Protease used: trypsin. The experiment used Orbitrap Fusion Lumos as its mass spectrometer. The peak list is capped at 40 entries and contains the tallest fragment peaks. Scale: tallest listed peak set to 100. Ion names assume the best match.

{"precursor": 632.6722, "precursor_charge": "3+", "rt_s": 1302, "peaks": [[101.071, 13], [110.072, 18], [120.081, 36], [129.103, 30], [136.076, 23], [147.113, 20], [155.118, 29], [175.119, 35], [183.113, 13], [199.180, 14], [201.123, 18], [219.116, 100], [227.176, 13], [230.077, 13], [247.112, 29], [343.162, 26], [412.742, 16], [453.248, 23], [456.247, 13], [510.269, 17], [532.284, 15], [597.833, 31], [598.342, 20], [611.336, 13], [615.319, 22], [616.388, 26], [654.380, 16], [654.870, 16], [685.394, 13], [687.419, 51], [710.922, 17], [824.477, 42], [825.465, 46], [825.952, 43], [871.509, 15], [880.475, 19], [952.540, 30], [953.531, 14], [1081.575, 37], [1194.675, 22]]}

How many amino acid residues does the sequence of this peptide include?
A total of 17 residues.

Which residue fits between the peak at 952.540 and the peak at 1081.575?
A gap of 129.035 fits glutamate (E), residue mass 129.043.

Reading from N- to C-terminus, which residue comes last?
R, that is, arginine.

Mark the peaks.
219.116 = a2, 687.419 = y7, 825.465 = y15++, 824.477 = y8, 1081.575 = y10, 175.119 = y1, 597.833 = y11++, 952.540 = y9, 247.112 = b2, 343.162 = internal NDL, 616.388 = y6, 1194.675 = y11, 110.072 = Imm-H, 201.123 = internal SL, 710.922 = y13++, 654.380 = y12++, 412.742 = y8++, 532.284 = y10-H2O++, 199.180 = internal LL-CO, 456.247 = internal NDLL, 183.113 = b2-CH4SO, 101.071 = Imm-Q, 230.077 = internal ND, 227.176 = internal LL

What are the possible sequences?
1) M[Oxidation]VNDLLLEQHAASLGLR - 0.99

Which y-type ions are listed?
y1, y6, y7, y8, y9, y10, y11, y12, y13 and y15.

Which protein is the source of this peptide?
Periplasmic chaperone PpiD (VC_1918, Q9KQT0), residues 95 to 111.